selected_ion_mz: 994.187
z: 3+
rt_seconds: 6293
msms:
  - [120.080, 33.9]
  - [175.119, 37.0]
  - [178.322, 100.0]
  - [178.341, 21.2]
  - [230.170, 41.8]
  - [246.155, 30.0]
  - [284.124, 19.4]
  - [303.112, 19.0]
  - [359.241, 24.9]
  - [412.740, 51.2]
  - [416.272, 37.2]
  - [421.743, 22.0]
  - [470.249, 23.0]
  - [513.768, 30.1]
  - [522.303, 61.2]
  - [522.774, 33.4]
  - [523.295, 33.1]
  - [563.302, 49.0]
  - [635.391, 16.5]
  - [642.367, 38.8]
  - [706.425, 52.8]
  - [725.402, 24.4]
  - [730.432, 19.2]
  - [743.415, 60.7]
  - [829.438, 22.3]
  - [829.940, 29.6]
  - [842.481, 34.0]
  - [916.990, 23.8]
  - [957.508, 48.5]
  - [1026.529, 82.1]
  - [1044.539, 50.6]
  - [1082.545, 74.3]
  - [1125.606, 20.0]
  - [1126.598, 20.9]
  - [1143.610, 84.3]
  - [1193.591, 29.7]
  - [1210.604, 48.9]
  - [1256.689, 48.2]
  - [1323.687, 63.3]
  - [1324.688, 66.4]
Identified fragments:
175.119	y1+
246.155	y2+
359.241	y3+
522.303	y4+
635.391	y5+
706.425	y6+
1082.545	y10+
1210.604	y11+
1323.687	y12+
416.272	b2+
642.367	b4+
743.415	b5+
842.481	b6+
957.508	b7+
1044.539	b8+
1143.610	b9+
1256.689	b10+
725.402	b5-H2O+
1026.529	b8-H2O+
1125.606	b9-H2O+
303.112	internal-MGN
230.170	whole tag
1324.688	y12+ iso1
Peptide: [TMT6plex]-VSPETVDSVIMGNVLQSSSDAIYLAR
Est. probability: 0.99
Runners-up: none
Modified residues: a TMT 6/10/11-plex tag on the N-terminus; Molecular formula: C126[13C]4H215N32[15N]O44S; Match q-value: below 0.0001; From protein: 3-ketoacyl-CoA thiolase, mitochondrial (ACAA2, P42765); Protein positions: 46-71; Organism: Homo sapiens; Measured neutral mass: 2979.539 Da; Order taken from the database: V1-S2, P3-E4, M11-V14, S17-D20

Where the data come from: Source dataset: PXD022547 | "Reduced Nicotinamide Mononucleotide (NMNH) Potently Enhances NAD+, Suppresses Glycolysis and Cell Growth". The material is from Homo sapiens. Conditions of this sample: material: cultured cells. Proteins were proteolysed with trypsin. The fragmentation method was HCD, and the measurements were made on Orbitrap Fusion Lumos.